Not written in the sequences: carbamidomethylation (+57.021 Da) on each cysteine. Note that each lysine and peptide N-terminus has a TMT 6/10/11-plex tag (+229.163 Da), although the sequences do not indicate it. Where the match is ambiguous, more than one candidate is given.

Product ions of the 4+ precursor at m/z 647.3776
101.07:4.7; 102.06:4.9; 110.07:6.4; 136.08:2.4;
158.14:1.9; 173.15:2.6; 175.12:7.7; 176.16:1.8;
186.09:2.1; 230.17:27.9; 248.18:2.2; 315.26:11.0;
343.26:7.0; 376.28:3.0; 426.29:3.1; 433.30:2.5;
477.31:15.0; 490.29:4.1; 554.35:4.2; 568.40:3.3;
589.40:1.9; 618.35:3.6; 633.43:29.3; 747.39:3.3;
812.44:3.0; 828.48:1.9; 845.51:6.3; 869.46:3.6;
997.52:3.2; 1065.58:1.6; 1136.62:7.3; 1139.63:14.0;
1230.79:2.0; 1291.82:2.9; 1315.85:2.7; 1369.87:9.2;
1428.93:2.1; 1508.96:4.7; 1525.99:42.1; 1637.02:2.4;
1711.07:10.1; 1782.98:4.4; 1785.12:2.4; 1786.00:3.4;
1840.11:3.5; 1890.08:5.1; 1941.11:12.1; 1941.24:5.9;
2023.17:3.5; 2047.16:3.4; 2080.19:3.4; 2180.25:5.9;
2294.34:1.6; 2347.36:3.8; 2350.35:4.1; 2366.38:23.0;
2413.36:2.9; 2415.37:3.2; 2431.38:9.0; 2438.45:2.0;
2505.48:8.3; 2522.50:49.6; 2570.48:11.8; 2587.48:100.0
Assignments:
m/z 175.12: y1 +R
m/z 633.43: y3 +TK
m/z 845.51: y5 +PD
m/z 1315.85: y7 +KL
m/z 1428.93: y8 +L
m/z 1525.99: y9 +P
m/z 1711.07: y11 +GQ
m/z 1840.11: y12 +E
m/z 343.26: b1 +I
m/z 490.29: b2 +M[Oxidation]
m/z 618.35: b3 +Q
m/z 747.39: b4 +E
m/z 828.48: y5-NH3
m/z 1508.96: y9-NH3
m/z 1637.02: y10-NH3
m/z 2080.19: y14-NH3
m/z 2180.25: y15-CH4SO
m/z 426.29: b2-CH4SO
m/z 554.35: b3-CH4SO
m/z 812.44: b5-CH4SO
m/z 869.46: b6-CH4SO
m/z 997.52: b7-CH4SO
m/z 1890.08: b13-CH4SO
m/z 315.26: a1
m/z 568.40: internal PLK
m/z 101.07: Imm-Q
m/z 102.06: Imm-E
m/z 230.17: intact tag
Call: IM[Oxidation]QEEGQPLKLPDTKR
Confidence: confident
Formula: C105[13C]12H199N26[15N]3O33S
Precursor error: -0.3 ppm
Bond coverage: 11 of 15
Source protein: PAT complex subunit CCDC47 (CCDC47, Q96A33)
Position in protein: 342-357
Neutral mass: 2585.481 Da

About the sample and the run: The sample was prepared from Homo sapiens. Recorded for this sample: strain: iPSC line with NKX2-1 GFP and SFTPC tdTomato reporters; material: iPSC-derived alveolar epithelial type 2 cells; genotype: doxycycline-inducible KRAS G12D in AAVS1; extract: whole proteome; tmt mix: doxycycline vs vehicle. Proteins were proteolysed with trypsin. Mass spectrometer: Q Exactive HF-X. Peaks come from MaxQuant's processed lists, in which most multiply charged fragments are given as 1+.